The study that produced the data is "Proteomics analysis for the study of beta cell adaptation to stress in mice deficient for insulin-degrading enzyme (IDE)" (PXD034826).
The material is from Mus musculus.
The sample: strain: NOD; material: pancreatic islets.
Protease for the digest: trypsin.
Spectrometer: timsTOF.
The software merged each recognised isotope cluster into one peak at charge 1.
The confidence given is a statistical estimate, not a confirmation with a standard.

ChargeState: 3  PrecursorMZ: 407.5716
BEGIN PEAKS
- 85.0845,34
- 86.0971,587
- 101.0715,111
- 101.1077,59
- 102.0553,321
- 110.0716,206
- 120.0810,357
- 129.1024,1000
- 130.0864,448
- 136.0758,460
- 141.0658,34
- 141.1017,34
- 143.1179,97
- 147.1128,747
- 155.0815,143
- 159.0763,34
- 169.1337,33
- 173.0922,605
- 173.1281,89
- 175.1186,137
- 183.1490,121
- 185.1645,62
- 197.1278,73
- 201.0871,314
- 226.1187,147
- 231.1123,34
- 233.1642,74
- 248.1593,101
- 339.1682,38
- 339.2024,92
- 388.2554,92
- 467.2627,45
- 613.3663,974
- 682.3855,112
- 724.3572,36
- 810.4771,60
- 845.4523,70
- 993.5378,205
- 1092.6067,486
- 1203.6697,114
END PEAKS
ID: KVLRPSEYTK, probability 99%
Modifications: none
Chemical formula: C55H93N15O16
Calculated monoisotopic mass: 1219.6925 Da
Share of listed intensity explained: 51%
Bonds covered: 6 of 9
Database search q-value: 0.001
Protein: Synaptotagmin-like protein 4 (Sytl4, Q9R0Q1)
Position in protein: 265-274
Neutral mass: 1219.693 Da
Peak identities:
86.0971 → imm L/I
101.1077 → a1
102.0553 → imm E
129.1024 → y1-H2O
130.0864 → y1-NH3
136.0758 → imm Y
147.1128 → y1
248.1593 → y2
724.3572 → y6
810.4771 → b7
993.5378 → y8
1092.6067 → y9